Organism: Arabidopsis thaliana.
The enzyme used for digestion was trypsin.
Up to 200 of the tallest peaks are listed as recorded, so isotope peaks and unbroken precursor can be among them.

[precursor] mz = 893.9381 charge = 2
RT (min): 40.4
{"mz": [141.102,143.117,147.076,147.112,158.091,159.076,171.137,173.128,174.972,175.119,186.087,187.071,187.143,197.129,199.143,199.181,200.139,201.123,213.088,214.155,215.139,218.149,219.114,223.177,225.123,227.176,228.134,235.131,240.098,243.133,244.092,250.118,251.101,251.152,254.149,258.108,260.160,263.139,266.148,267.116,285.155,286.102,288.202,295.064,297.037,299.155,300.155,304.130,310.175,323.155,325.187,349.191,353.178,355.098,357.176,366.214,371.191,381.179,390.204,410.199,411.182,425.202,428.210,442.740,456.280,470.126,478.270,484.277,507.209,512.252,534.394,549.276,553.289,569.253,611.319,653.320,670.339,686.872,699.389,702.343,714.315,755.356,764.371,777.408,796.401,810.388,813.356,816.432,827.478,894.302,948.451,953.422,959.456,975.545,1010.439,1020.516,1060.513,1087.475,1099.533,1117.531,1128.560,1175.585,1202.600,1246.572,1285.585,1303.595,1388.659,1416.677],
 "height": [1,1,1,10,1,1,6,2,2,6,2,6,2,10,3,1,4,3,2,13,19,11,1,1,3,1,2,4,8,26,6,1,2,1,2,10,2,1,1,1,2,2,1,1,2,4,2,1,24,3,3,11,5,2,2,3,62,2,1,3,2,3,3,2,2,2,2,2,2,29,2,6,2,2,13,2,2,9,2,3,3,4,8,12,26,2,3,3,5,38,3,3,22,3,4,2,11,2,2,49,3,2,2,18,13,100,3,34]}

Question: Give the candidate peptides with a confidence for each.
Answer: LEQIGEGTYGQVYMAK (prob. 99%)

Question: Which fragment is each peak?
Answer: 147.112 is y_1, 218.149 is y_2, 349.191 is y_3, 512.252 is y_4, 611.319 is y_5, 796.401 is y_7, 959.456 is y_8, 1060.513 is y_9, 1117.531 is y_10, 1246.572 is y_11, 1303.595 is y_12, 1416.677 is y_13, 243.133 is b_2, 371.191 is b_3, 484.277 is b_4, 670.339 is b_6, 200.139 is y_2-H2O, 201.123 is y_2-NH3, 1285.585 is y_12-H2O, 225.123 is b_2-H2O, 353.178 is b_3-H2O, 215.139 is a_2, 456.280 is a_4, 158.091 is int(GQ-CO), 159.076 is int(GT), 186.087 is int(GQ), 187.071 is int(GE), 228.134 is int(QV), 240.098 is int(EQ-H2O), 244.092 is int(GEG), 258.108 is int(EQ), 263.139 is int(VY), 285.155 is int(GQV), 300.155 is int(IGE), 357.176 is int(IGEG), 428.210 is int(EQIG)